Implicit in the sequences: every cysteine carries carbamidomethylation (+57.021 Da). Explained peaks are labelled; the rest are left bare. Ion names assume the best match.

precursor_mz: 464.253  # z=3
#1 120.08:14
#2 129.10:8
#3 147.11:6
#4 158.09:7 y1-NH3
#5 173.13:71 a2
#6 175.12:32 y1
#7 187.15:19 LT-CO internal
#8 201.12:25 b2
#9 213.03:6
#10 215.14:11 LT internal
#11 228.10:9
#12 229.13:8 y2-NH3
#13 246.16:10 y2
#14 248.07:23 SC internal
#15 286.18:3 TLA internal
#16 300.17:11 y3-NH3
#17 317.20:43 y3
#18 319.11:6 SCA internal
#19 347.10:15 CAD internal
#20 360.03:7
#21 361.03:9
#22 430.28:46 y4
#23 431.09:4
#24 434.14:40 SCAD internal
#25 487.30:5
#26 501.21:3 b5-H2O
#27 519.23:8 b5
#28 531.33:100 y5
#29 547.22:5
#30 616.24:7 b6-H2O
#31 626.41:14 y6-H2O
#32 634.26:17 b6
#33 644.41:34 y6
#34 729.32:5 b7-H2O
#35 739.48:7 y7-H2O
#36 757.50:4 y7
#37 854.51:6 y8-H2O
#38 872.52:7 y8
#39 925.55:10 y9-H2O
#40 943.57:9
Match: TVSCADILTLAAR
Chance of being right: 99%
Modified residues: only the fixed ones; Molecular formula: C58H103N17O20S; Intensity explained: 88%; Cleavages seen: 9 of 12; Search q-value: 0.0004; Measured neutral mass: 1389.737 Da; Order not fixed by the main ion series: T1-V2, S3-A5

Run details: Source organism: Arabidopsis thaliana. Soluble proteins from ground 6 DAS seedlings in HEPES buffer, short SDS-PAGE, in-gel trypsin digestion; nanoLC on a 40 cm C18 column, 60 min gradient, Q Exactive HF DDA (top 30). The sample: strain: Col-0; genotype: wild type; material: seedlings (cotyledons); treatment: lincomycin; time: 6 days after sowing; extract: soluble protein fraction. Protease used: trypsin.